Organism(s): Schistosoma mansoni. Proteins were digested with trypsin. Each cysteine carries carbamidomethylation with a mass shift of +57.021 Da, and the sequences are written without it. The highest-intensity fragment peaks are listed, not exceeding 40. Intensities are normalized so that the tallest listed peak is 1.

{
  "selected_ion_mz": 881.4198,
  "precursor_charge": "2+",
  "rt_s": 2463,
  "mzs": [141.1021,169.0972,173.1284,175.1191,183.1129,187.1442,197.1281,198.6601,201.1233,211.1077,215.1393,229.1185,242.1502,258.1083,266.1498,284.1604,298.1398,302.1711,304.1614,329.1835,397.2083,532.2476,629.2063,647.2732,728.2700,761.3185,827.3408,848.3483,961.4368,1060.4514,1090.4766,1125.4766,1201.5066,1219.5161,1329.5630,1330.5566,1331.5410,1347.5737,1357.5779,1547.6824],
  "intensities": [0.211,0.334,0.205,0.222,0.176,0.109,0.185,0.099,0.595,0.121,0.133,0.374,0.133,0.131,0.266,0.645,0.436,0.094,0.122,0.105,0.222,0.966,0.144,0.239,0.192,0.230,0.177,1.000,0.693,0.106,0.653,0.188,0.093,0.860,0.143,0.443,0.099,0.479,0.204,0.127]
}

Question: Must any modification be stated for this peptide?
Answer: Yes. Modification entry: deamidation on N11.

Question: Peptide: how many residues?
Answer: The peptide has 15 residues.

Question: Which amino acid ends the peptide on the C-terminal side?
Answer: Arginine (R).

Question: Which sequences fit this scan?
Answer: ITSIQEELSNN(+0.98)NNER
Posterior probability: 90%
Competing matches: ITSIQEELSNNNN(+0.98)ER [5%]
Positional isomers that this scan does not fully resolve.

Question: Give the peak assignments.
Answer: 173.13 [int. SI-CO] | 175.12 [y1] | 183.11 [int. SI-H2O] | 187.14 [a2] | 197.13 [b2-H2O] | 201.12 [int. SI] | 215.14 [b2] | 242.15 [int. IQ] | 258.11 [int. QE] | 284.16 [b3-H2O] | 302.17 [b3] | 304.16 [y2] | 329.18 [int. SIQ] | 532.25 [y4] | 647.27 [y5] | 761.32 [y6] | 848.35 [y7] | 961.44 [y8] | 1090.48 [y9] | 1201.51 [y10-H2O] | 1219.52 [y10] | 1329.56 [y11-H2O] | 1330.56 [y11-NH3] | 1347.57 [y11] | 1547.68 [y13]

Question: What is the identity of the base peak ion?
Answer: m/z: 848.3483 | Ion: y7 | Description: the last 7 residues (SNNNNER), charge 1+

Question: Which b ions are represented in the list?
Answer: b2 and b3.

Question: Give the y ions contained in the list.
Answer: y1, y2, y4, y5, y6, y7, y8, y9, y10, y11 and y13.

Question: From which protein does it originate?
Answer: Basement membrane-specific heparan sulfate proteoglycan core protein (A0A5K4F322), residues 2510 to 2524; it is shared, with other genes numbering 1.